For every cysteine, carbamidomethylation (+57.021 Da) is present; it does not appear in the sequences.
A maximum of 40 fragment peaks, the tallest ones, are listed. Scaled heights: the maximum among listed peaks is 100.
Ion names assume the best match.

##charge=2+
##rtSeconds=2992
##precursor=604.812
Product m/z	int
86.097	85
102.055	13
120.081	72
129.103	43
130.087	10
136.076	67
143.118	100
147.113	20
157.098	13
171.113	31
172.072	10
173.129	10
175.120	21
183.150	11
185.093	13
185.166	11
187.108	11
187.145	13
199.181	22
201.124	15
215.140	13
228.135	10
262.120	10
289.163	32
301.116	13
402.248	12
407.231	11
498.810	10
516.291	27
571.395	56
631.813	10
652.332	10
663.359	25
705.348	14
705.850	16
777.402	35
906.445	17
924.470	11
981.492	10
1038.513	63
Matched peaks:
y1 +R	175.120
y3 +GG	289.163
y4 +I	402.248
y5 +N	516.291
y6 +F	663.359
y7 +N	777.402
y8 +F	924.470
y9 +G	981.492
y10 +G	1038.513
b2 +AV	171.113
b3 +G	228.135
a2	143.118
int(VG-28)	129.103
int(VG)	157.098
int(FN)	262.120
immonium L/I	86.097
immonium F	120.081
Putative IDs:
* AVGGFNFNIGGR | confident
Monoisotopic mass: 1207.6098 Da; Termini: one end was not made by the enzyme; Residues whose order the peaks leave open: A1-V2

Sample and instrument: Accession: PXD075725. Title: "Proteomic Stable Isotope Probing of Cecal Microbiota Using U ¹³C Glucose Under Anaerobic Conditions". Experimental condition: organism: mouse cecal microbiota; treatment: 100% U-13C glucose labelling; medium: deoxygenated M9 medium with 0.3 g/L sodium thioglycolate; setting: anaerobic incubation. enzyme=trypsin. Spectra from Orbitrap Fusion Lumos, fragmentation method HCD.